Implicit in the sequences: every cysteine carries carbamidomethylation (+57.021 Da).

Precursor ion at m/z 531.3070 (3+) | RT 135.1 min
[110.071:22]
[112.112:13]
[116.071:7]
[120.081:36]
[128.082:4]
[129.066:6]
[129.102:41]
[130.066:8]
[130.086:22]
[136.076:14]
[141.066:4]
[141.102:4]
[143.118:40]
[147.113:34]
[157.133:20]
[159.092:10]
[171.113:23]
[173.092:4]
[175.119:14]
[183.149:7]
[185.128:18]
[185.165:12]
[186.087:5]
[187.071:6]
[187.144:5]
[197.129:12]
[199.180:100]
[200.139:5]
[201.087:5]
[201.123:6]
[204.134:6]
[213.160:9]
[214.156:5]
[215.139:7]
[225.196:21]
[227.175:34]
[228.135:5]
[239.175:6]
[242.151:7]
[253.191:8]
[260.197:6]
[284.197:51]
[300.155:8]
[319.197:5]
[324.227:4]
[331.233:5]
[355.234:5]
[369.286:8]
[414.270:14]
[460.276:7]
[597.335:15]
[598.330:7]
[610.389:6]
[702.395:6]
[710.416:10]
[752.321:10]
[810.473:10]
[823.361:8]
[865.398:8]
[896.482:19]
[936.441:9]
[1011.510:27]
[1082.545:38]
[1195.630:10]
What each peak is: y1 147.11 | y2 260.20 | y3 331.23 | y4 460.28 | y5 597.34 | y6 710.42 | y8 896.48 | y9 1011.51 | y10 1082.55 | y11 1195.63 | b2 227.18 | b3 284.20 | y1-H2O 129.10 | y1-NH3 130.09 | a2 199.18 | internal LG-CO 143.12 | internal IA-CO 157.13 | internal LG 171.11 | internal EA-CO 173.09 | internal IA 185.13 | internal AD 187.07 | internal EA 201.09 | internal IAD 300.16 | internal GIIA 355.23 | H immonium 110.07
Interpretation: ILGIIADGEIHEAIK
Match confidence: secure
Modified residues: none; Formula: C72H122N18O22; Matched intensity: 63%; Backbone bonds with an ion: 12 of 14; From protein: Importin-5 (IPO5, A0A674GMR7); Organism: Taeniopygia guttata

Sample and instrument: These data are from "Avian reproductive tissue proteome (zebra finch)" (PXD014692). Derived from Taeniopygia guttata. Conditions of this sample: run type: fraction series; extract: RIPA buffer protein extract, SDS-PAGE in-gel tryptic digest. The digest was prepared with trypsin. MS/MS on Q Exactive, fragmentation by HCD.